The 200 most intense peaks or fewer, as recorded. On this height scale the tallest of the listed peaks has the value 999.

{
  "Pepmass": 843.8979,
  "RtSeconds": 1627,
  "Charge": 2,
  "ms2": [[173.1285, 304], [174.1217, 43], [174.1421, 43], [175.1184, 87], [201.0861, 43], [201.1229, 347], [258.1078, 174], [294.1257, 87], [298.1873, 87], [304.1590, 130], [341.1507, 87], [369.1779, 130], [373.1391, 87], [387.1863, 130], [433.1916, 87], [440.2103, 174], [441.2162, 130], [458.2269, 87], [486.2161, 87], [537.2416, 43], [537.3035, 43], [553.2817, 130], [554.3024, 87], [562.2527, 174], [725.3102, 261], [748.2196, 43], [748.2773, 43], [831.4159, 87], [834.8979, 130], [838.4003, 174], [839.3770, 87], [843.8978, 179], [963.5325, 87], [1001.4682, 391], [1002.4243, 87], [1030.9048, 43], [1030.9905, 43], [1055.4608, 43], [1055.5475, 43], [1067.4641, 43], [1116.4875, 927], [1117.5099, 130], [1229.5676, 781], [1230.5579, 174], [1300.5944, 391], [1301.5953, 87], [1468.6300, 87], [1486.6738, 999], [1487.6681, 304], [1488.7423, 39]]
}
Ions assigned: 175.1184: y1+ +R, 304.1590: y2+ +E, 562.2527: y4+ +EE, 725.3102: y5+ +Y, 838.4003: y6+ +I, 1001.4682: y7+ +Y, 1116.4875: y8+ +D, 1229.5676: y9+ +I, 1300.5944: y10+ +A, 1486.6738: y12+ +GE, 201.1229: b2+ +TV, 387.1863: b4+ +GE, 458.2269: b5+ +A, 1468.6300: y12-H2O+, 369.1779: b4-H2O+, 440.2103: b5-H2O+, 173.1285: a2+, 834.8979: precursor-H2O++, 843.8978: precursor++, 201.0861: int. EA, 258.1078: int. GEA, 1301.5953: y10+ iso1, 1487.6681: y12+ iso1
Candidate sequences:
1. TVGEAIDYIYEEER [0.99]
PTMs: none
Calculated monoisotopic mass: 1685.7784 Da
Matched intensity: 76%
Bond coverage: 10 of 13
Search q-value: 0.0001

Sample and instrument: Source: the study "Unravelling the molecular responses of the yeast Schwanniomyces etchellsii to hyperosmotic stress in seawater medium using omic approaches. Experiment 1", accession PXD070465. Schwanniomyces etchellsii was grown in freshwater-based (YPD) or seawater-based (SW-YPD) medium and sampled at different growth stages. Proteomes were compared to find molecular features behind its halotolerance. Conditions of this sample: organism: Schwanniomyces etchellsii; strain: CECT 11406; material: yeast cells. The proteins had been digested by trypsin. Instrument for these spectra: TripleTOF 6600+.